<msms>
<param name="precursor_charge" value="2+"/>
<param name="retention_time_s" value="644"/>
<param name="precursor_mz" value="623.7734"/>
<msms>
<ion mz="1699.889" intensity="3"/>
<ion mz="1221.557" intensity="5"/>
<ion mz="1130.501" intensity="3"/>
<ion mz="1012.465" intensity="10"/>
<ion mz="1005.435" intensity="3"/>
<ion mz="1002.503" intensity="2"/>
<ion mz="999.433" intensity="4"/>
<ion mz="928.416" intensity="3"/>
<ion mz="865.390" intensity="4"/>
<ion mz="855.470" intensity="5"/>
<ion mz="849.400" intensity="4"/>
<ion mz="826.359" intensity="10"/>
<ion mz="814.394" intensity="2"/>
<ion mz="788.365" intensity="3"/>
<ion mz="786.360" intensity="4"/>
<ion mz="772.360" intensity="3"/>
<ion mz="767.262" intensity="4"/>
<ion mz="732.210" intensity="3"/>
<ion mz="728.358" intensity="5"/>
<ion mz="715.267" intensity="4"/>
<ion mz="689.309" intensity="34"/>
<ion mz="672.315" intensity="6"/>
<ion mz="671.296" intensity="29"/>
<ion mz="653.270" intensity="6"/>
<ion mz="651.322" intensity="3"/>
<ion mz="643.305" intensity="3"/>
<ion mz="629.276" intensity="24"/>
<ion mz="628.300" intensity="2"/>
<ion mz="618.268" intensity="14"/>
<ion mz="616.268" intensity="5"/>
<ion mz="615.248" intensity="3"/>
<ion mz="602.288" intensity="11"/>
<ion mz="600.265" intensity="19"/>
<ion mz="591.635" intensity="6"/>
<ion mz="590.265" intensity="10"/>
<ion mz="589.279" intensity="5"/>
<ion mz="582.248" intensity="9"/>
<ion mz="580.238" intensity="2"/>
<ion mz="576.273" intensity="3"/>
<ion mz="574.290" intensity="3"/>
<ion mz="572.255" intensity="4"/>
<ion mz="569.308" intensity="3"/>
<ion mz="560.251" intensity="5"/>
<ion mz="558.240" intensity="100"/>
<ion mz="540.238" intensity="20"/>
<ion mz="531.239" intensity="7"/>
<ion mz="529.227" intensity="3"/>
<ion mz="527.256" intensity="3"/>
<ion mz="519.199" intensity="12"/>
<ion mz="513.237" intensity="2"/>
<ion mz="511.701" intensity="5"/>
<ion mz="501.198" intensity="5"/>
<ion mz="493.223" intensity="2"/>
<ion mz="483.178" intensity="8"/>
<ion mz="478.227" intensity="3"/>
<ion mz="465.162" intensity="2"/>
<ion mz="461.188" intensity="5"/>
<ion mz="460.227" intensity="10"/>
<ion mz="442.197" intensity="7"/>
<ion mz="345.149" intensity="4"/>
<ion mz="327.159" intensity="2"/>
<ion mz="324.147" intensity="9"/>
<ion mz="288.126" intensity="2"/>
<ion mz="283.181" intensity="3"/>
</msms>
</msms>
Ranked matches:
1. SAASSDVAPPETD: 0.90
Mods: none
Chemical formula: C50H79N13O24
Theoretical neutral mass: 1245.5361 Da
Precursor mass error: -3.1 ppm
Share of listed intensity explained: 51%
Bond coverage: 5 of 12
Neutral mass: 1245.532 Da
Peak identities: 461.188 = y(4); 501.198 = b(6)-H2O; 519.199 = b(6); 558.240 = y(5); 600.265 = b(7)-H2O; 618.268 = b(7); 629.276 = y(6); 671.296 = b(8)-H2O; 689.309 = b(8); 786.360 = b(9); 999.433 = y(10)-H2O; 1012.465 = b(11)

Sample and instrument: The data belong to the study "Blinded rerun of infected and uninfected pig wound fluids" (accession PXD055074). Derived from Sus scrofa domesticus. Conditions of this sample: material: wound fluid from dressing; time: 24 hours post infection (day 1); extract: endogenous peptides (30 kDa filtrate). For digestion, trypsin was used. Instrument = timsTOF HT.